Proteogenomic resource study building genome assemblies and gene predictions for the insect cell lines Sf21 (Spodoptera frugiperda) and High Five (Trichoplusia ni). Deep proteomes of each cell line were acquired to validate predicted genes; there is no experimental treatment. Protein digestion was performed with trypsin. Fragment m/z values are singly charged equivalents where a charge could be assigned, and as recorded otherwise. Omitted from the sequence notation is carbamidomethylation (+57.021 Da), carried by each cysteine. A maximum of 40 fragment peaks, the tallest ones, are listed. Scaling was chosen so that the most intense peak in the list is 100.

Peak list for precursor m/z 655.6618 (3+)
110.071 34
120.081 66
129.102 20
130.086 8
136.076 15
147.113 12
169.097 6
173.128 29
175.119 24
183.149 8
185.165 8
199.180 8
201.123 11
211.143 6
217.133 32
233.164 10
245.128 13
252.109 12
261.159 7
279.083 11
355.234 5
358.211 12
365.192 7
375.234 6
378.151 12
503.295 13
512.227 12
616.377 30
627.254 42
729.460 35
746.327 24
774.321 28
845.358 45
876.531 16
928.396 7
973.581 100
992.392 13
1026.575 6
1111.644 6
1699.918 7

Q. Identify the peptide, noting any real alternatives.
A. HNIM(+15.99)DFAM(+15.99)PFLIQTVR (prob. 0.99)

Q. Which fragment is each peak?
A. y1+ at 175.12, y3+ at 375.23, y4+ at 503.30, y5+ at 616.38, y6+ at 729.46, y7+ at 876.53, y8+ at 973.58, b2+ at 252.11, b3+ at 365.19, b4+ at 512.23, b5+ at 627.25, b6+ at 774.32, b7+ at 845.36, b8+ at 992.39, y3-NH3+ at 358.21, b8-CH4SO+ at 928.40, a6+ at 746.33, int(TV-CO) at 173.13, int(TV) at 201.12, int(PF-CO) at 217.13, int(FL-CO) at 233.16, int(PF) at 245.13, int(FL) at 261.16, int(LIQ) at 355.23, immonium H at 110.07, immonium F at 120.08